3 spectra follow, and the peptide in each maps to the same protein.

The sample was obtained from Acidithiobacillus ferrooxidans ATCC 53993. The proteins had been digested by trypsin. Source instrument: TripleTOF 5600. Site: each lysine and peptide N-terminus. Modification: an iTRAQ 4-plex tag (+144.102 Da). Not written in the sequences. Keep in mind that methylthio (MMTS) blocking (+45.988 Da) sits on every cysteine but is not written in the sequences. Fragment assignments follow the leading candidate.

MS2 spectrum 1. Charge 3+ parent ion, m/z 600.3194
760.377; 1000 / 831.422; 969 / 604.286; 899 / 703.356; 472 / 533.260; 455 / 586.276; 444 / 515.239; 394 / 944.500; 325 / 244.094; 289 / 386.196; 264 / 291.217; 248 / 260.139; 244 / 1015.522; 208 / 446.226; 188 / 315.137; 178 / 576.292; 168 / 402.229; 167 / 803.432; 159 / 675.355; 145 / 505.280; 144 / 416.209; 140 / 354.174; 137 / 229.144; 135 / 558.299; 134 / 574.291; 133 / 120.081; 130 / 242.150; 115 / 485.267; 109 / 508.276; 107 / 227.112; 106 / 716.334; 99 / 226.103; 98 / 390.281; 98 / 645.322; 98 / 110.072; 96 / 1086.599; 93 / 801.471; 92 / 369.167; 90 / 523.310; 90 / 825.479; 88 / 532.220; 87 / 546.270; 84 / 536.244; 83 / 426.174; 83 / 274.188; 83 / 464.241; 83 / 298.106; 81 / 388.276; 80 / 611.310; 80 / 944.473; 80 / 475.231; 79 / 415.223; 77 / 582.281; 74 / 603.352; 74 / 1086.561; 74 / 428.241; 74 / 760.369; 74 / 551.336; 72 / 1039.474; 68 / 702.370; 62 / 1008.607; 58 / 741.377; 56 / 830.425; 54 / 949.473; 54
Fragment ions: {"260.139": "b1 +D", "604.286": "b4 +WSA", "703.356": "b5 +V", "760.377": "b6 +G", "831.422": "b7 +A", "944.500": "b8 +L", "1015.522": "b9 +A", "1086.561": "b10 +A", "515.239": "b3-H2O", "586.276": "b4-H2O", "576.292": "a4", "242.150": "internal GAL", "244.094": "internal QD"}
Match: DWSAVGALAAQDAGLLP (99%)

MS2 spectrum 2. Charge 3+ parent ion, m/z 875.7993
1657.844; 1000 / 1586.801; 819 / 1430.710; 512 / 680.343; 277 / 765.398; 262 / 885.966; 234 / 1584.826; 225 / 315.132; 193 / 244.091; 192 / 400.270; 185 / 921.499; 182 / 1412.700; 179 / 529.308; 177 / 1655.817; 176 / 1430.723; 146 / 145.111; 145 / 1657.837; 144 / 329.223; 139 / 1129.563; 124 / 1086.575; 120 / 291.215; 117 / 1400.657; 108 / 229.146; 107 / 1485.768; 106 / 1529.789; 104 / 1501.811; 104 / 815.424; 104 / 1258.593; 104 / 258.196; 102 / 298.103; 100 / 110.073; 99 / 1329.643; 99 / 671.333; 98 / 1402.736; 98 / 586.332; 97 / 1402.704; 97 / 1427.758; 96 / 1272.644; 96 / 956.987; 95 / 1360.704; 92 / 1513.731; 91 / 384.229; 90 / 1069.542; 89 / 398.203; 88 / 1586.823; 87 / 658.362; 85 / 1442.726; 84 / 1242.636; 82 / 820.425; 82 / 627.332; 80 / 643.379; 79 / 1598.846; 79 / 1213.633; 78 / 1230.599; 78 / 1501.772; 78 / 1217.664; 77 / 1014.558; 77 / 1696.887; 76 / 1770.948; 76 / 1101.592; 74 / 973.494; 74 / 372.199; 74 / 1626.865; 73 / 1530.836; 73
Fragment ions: {"258.196": "b1 +L", "400.270": "b3 +AA", "529.308": "b4 +E", "586.332": "b5 +G", "815.424": "b8 +GAT", "1086.575": "b10 +RD", "1272.644": "b11 +W", "680.343": "b12++ +S", "1430.710": "b13 +A", "1529.789": "b14 +V", "765.398": "b14++", "1586.801": "b15 +G", "1657.844": "b16 +A", "1770.948": "b17 +L", "885.966": "b17++", "921.499": "b18++ +A", "956.987": "b19++ +A", "1069.542": "b10-NH3", "671.333": "b12-H2O++", "1412.700": "b13-H2O", "820.425": "b16-H2O++", "244.091": "internal QD", "315.132": "internal AQD"}
Match: LAAEGGATRDWSAVGALAAQDAGLLP (99%)

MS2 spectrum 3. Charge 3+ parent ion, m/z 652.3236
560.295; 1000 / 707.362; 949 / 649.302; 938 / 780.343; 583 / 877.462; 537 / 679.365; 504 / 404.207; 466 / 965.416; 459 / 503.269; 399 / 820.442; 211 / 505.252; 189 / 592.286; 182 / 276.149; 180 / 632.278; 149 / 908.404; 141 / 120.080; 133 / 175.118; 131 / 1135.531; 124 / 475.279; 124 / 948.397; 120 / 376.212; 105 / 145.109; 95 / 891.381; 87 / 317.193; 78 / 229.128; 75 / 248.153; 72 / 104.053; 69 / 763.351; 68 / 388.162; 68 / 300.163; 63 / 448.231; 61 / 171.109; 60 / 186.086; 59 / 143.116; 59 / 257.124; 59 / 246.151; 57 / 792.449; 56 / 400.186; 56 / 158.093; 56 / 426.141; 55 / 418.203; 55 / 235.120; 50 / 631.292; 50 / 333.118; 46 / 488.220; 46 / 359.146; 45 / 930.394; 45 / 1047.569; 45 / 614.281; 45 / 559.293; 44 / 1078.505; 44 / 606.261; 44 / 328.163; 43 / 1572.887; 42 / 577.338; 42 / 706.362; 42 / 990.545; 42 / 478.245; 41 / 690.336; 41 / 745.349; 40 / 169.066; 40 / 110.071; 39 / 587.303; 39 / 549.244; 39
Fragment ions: {"175.118": "y1 +R", "246.151": "y2 +A", "317.193": "y3 +A", "448.231": "y4 +M", "505.252": "y5 +G", "592.286": "y6 +S", "649.302": "y7 +G", "780.343": "y8 +M", "908.404": "y9 +Q", "965.416": "y10 +G", "1078.505": "y11 +L", "1135.531": "y12 +G", "276.149": "b1 +M", "404.207": "b2 +Q", "503.269": "b3 +V", "560.295": "b4 +G", "707.362": "b5 +F", "820.442": "b6 +I", "877.462": "b7 +G", "990.545": "b8 +L", "1047.569": "b9 +G", "158.093": "y1-NH3", "229.128": "y2-NH3", "300.163": "y3-NH3", "488.220": "y5-NH3", "631.292": "y7-H2O", "632.278": "y7-NH3", "891.381": "y9-NH3", "948.397": "y10-NH3", "690.336": "b5-NH3", "248.153": "a1", "376.212": "a2", "475.279": "a3", "679.365": "a5", "792.449": "a6", "186.086": "internal GQ", "333.118": "internal MGSG", "104.053": "imm(M)", "120.080": "imm(F)", "145.109": "whole tag"}
Match: MQVGFIGLGQMGSGMAAR (99%)

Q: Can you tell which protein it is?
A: NAD(P)-dependent oxidoreductase (DN052_07925, A0A2W1KPB3).

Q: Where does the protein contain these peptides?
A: MQVGFIGLGQMGSGMAAR (1-18), LAAEGGATRDWSAVGALAAQDAGLLP (268-293), DWSAVGALAAQDAGLLP (277-293).

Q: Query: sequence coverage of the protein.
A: They account for 44 of the protein's 293 residues (15%).